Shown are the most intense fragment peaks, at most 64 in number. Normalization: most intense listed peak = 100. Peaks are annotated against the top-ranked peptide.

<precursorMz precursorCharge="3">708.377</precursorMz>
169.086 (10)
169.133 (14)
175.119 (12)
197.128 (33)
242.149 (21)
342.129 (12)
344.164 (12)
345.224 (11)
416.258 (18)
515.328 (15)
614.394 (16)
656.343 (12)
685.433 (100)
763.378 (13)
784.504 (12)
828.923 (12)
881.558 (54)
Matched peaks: 175.12 -> y1 +R, 345.22 -> y3 +GL, 416.26 -> y4 +A, 515.33 -> y5 +V, 614.39 -> y6 +V, 685.43 -> y7 +A, 784.50 -> y8 +V, 881.56 -> y9 +P, 242.15 -> b2 +LQ, 656.34 -> b6, 169.13 -> int(PV-CO), 197.13 -> int(PV), 342.13 -> int(PED), 344.16 -> int(PM(ox)V)
Proposed peptide: LQAPM(ox)VSTGPEDPVAVVAGLR, 99%
Molecular formula: C92H155N25O30S
Calculated mass: 2122.1092 Da
Bonds covered: 10 of 20
From protein: BRO1 domain-containing protein (CHLRE_01g004350v5, A0A2K3E4X9)
Neutral mass: 2122.109 Da

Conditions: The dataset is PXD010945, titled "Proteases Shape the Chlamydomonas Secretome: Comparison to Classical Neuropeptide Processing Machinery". The analysed material came from Chlamydomonas reinhardtii. Conditions of this sample: material: soluble secretome of mating gametes; extract: SDS-PAGE gel slice, tryptic digest. Digested with trypsin. The experiment used Orbitrap Fusion as its mass spectrometer.